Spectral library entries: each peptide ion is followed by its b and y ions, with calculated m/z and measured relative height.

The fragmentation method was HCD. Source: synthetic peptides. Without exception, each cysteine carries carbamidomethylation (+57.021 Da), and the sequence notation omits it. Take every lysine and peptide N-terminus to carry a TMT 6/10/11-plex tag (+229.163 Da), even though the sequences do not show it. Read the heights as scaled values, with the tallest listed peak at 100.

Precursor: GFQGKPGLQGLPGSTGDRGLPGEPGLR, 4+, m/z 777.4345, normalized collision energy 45
175.119 48 y1
287.192 16 b1
288.203 3 y2
345.224 2 y3
351.205 3 y10^3+
363.201 2 y7^2+
434.260 15 b2
442.277 100 y4
488.803 30 b5^2+
526.304 16 y10^2+
537.329 2 b6^2+
562.319 17 b3
565.840 18 b7^2+
571.320 2 y5
612.328 1 y12^2+
619.340 14 b4
622.382 14 b8^2+
628.341 6 y6
662.852 1 y13^2+
686.411 20 b9^2+
714.922 30 b10^2+
725.394 36 y7
734.879 2 y15^2+
771.464 9 b11^2+
783.405 12 y16^2+
838.478 4 y8
839.947 1 y17^2+
848.501 2 b13^2+
868.458 4 y18^2+
889.154 1 b23^3+
895.500 21 y9
932.487 2 y19^2+
976.598 8 b5
989.029 1 y20^2+
1017.540 4 y21^2+
1051.601 5 y10
1066.066 12 y22^2+
1130.672 1 b7
1243.756 2 b8
1371.815 1 b9
1428.836 1 b10

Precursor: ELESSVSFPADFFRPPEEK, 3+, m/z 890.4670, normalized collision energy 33
359.213 61 b1
366.210 7 y4^2+
376.276 27 y1
414.737 23 y5^2+
472.297 26 b2
492.787 4 y6^2+
505.318 16 y2
566.322 3 y7^2+
601.339 37 b3
634.361 8 y3
639.856 72 y8^2+
688.371 23 b4
697.369 4 y9^2+
731.414 27 y4
775.404 42 b5
781.414 21 y11^2+
828.466 100 y5
854.948 10 y12^2+
874.472 26 b6
898.464 15 y13^2+
921.467 17 b14^2+
947.999 6 y14^2+
961.504 37 b7
984.568 3 y6
991.515 5 y15^2+
1035.031 13 y16^2+
1083.041 3 b17^2+
1099.552 7 y17^2+
1108.572 17 b8
1131.636 3 y7
1147.562 4 b18^2+
1156.094 9 y18^2+
1276.662 2 b10
1278.704 13 y8
1391.689 16 b11
1393.731 6 y9
1464.768 3 y10
1538.758 2 b12
1561.821 28 y11
1685.826 2 b13
1708.890 4 y12
1795.922 9 y13
1894.990 1 y14
1982.022 2 y15

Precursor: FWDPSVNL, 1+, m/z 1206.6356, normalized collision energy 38
246.145 2 y2
377.239 59 b1
529.298 3 y5
563.318 19 b2
678.345 100 b3
775.398 3 b4
862.430 9 b5
961.498 2 b6
1075.541 1 b7

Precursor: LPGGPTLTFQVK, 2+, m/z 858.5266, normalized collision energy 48
343.254 100 b1
376.276 85 y1
440.307 5 b2
475.344 44 y2
497.328 12 b3
554.350 20 b4
603.403 20 y3
750.471 16 y4
752.450 9 b6
851.519 13 y5
865.534 3 b7
964.603 3 y6
966.582 2 b8
1373.799 1 y11

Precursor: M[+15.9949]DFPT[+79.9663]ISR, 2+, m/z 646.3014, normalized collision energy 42
175.119 100 y1
262.151 20 y2
375.235 33 y3
377.206 4 b1
492.233 21 b2
639.301 16 b3

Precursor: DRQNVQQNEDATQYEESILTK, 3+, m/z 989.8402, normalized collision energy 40
345.197 20 b1
372.204 5 b4^2+
376.276 67 y1
421.738 4 b5^2+
477.323 76 y2
485.767 17 b6^2+
501.298 7 b2
549.796 16 b7^2+
590.407 80 y3
606.818 21 b8^2+
629.357 4 b3
671.339 20 b9^2+
703.492 22 y4
728.853 100 b10^2+
743.400 10 b4
764.371 24 b11^2+
790.524 34 y5
814.895 17 b12^2+
842.468 16 b5
878.924 19 b13^2+
919.566 25 y6
960.456 3 b14^2+
970.527 17 b6
1024.977 6 b15^2+
1048.609 19 y7
1089.499 5 b16^2+
1098.585 12 b7
1211.672 16 y8
1212.628 14 b8
1341.671 6 b9
1456.698 21 b10

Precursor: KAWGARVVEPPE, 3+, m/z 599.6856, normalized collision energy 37
148.060 3 y1
245.113 100 y2
294.218 10 b1^2+
329.736 9 b2^2+
342.166 78 y3
422.776 8 b3^2+
451.287 6 b4^2+
486.805 8 b5^2+
564.856 25 b6^2+
587.428 4 b1
614.390 10 b7^2+
658.465 3 b2
663.924 19 b8^2+
728.445 63 b9^2+
776.972 6 b10^2+
953.505 4 y9
972.603 2 b5
1139.584 3 y10
1210.621 5 y11

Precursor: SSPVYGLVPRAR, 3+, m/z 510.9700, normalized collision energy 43
175.119 27 y1
201.632 2 y3^2+
246.156 9 y2
250.159 10 y4^2+
299.693 3 y5^2+
317.202 13 b1
356.235 2 y6^2+
384.746 4 y7^2+
404.234 100 b2
466.277 8 y8^2+
499.310 28 y4
501.287 4 b3
564.338 14 y10^2+
598.378 6 y5
600.355 47 b4
607.854 5 y11^2+
643.377 2 b10^2+
711.462 2 y6
763.419 9 b5
768.484 11 y7
820.440 28 b6
931.547 8 y8
1030.616 3 y9
1032.593 2 b8

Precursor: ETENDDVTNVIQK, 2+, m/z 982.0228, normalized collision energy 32
359.213 51 b1
376.276 79 y1
460.260 20 b2
504.334 85 y2
589.303 30 b3
617.418 64 y3
703.346 14 b4
716.487 24 y4
818.373 65 b5
830.530 27 y5
931.577 38 y6
933.400 100 b6
1030.646 37 y7
1032.468 35 b7
1133.516 20 b8
1145.673 35 y8
1247.559 47 b9
1260.700 10 y9
1346.627 45 b10
1374.743 15 y10
1459.711 30 b11
1503.785 7 y11
1587.770 21 b12
1604.833 15 y12

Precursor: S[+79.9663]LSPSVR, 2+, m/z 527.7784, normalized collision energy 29
175.119 69 y1
274.187 7 y2
361.219 3 y3
397.169 29 b1
458.272 100 y4
545.304 22 y5
597.285 19 b3
658.388 26 y6
694.337 1 b4
781.369 6 b5
880.438 5 b6